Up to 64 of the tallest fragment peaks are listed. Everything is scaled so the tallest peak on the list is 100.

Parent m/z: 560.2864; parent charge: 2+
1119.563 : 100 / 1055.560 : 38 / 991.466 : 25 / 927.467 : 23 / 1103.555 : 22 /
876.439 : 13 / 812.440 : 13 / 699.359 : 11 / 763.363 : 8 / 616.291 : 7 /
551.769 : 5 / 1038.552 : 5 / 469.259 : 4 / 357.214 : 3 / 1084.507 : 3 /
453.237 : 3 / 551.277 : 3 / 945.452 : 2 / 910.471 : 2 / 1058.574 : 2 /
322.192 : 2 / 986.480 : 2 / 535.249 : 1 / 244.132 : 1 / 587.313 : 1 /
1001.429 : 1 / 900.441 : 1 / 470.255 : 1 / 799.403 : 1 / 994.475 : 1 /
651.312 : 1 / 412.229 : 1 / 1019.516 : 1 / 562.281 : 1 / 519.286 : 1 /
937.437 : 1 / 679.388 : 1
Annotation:
y2+	322.192
y3+	469.259
y4+	616.291
y5+	763.363
y6+	876.439
y7+	991.466
b2+	244.132
b3+	357.214
b5+	651.312
b7+	945.452
y5-CH4SO+	699.359
y7-CH4SO+	927.467
precursor-H2O++	551.277
precursor-NH3++	551.769
precursor+	1119.563
Leading candidate: KDLFM(+15.99)FFR
Confidence: very high
Calculated mass: 1118.5583 Da; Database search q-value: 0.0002; Source protein: Centromere protein P (CENPP, Q6IPU0); Residues: 161-168; Measured neutral mass: 1118.558 Da; Residues the ladder does not order: none

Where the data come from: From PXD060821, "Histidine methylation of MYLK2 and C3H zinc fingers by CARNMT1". Species in the dataset: Caenorhabditis elegans and Homo sapiens. The sample: strain: Flp-In T-REx 293 (HEK293-derived). The peptides come from proteins digested with trypsin. The instrument used was timsTOF Pro.